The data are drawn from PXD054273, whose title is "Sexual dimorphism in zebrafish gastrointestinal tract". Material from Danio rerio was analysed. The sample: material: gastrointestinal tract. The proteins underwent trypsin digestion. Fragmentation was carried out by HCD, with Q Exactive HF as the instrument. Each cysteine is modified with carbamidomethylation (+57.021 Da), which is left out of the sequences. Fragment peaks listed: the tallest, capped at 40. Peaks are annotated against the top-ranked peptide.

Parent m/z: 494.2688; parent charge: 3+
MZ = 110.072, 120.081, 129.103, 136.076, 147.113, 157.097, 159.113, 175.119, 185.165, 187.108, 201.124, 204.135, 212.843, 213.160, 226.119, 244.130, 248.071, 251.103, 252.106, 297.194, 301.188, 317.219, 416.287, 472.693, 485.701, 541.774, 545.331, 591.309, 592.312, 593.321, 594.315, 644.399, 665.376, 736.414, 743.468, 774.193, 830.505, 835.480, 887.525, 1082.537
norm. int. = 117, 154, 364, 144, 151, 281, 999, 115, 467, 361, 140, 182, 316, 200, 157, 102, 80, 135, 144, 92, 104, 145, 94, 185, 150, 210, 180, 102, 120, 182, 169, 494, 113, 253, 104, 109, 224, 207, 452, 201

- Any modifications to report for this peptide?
  The answer is no.

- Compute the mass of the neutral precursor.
  Using (m/z − 1.00728) × 3, the mass is 1479.785 Da.

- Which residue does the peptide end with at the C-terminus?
  That is lysine (K).

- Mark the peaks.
  m/z 110.072: Imm-H
m/z 129.103: y1-H2O
m/z 147.113: y1
m/z 159.113: a2
m/z 187.108: b2
m/z 301.188: y3
m/z 541.774: y10++
m/z 591.309: y11++
m/z 665.376: y6
m/z 736.414: y7
m/z 835.480: y8
m/z 1082.537: y10

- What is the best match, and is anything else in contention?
  SVIVSCVALNHGPK, 0.99

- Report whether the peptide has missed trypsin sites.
  Zero missed sites.